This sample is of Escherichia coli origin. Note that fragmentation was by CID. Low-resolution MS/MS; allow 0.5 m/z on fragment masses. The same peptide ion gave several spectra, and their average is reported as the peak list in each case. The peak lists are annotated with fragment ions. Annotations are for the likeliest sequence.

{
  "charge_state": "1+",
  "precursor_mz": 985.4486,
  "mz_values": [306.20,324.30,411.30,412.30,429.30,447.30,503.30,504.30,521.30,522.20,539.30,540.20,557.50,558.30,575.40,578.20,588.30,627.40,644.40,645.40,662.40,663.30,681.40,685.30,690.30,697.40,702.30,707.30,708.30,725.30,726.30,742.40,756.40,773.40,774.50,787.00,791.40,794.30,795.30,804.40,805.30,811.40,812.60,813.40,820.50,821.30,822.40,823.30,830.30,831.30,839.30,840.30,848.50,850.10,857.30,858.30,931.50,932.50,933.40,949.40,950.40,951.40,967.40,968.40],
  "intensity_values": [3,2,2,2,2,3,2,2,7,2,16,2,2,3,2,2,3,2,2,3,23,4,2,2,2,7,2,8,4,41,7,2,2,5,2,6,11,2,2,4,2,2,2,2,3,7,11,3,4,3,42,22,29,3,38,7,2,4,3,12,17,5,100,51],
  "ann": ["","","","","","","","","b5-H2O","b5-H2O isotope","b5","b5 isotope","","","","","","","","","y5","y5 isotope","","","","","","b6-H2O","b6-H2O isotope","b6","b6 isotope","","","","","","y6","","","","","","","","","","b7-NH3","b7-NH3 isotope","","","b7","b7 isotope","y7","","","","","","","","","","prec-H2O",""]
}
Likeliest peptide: HGESQWNK
Reliability: 99%
Alternatives: n/a
Calculated mass: 984.4413 Da | Bonds covered: 6 of 7 | From protein: 2,3-bisphosphoglycerate-dependent phosphoglycerate mutase (gpmA, P62707) | Position in protein: 11-18 | Organism: Escherichia coli